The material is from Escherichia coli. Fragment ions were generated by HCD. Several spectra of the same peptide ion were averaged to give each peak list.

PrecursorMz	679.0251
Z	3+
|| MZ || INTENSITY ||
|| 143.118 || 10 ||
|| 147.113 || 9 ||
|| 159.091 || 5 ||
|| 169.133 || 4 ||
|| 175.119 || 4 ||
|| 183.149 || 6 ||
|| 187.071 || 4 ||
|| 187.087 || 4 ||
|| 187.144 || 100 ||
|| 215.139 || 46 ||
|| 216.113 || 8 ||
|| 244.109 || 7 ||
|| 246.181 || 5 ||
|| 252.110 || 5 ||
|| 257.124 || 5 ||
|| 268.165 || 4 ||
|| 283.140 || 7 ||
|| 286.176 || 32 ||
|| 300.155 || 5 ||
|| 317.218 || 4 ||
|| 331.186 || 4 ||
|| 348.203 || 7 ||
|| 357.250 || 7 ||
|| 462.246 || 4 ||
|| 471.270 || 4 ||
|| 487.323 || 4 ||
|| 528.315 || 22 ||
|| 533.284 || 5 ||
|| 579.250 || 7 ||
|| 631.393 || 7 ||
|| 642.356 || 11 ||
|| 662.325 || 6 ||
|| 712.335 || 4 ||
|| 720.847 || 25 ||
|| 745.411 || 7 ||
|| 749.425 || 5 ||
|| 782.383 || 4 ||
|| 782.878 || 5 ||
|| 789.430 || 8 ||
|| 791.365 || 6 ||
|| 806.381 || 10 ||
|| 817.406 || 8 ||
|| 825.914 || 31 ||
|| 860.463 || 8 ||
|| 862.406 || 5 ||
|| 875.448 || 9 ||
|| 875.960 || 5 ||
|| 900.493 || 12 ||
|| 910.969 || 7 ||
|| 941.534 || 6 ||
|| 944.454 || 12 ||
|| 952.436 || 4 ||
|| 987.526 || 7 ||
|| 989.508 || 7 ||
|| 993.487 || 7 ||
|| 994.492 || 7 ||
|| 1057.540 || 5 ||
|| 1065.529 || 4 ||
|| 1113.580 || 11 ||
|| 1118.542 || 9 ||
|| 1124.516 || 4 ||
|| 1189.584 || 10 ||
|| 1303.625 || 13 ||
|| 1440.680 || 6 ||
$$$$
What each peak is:
- a(2), 187.14
- b(2), 215.14
- b(3), 286.18
- y(15)++, 825.91
- y(13)++, 720.85
- y(5), 528.32
- y(12), 1303.63
- b(9)-NH3, 900.49
- y(6), 642.36
- y(11), 1189.58
- y(16)++, 875.45
- y(1), 147.11
- y(10), 1118.54
- y(8), 860.46
- y(7), 789.43
- y(15)-NH3++, 817.41
- int PNA, 283.14
- y(17)++, 910.97
- int PIH, 348.20
- y(9), 989.51
- y(13), 1440.68
- int PIHNAE, 662.33
- int PIHNA, 533.28
- int HN, 252.11
- y(16)++ isotope, 875.96
- y(2), 246.18
- b(3)-H2O, 268.17
- int PIHN, 462.25
- y(13)-NH3++, 712.34
- y(3), 317.22
Ranked matches:
  TLAVPIHNAEEAFNPNAVK | 0.99
Modified residues: none | Matched intensity: 68% | Species: Escherichia coli | Order not shown by the fragments: T1-L2, P5-I6, P15-N16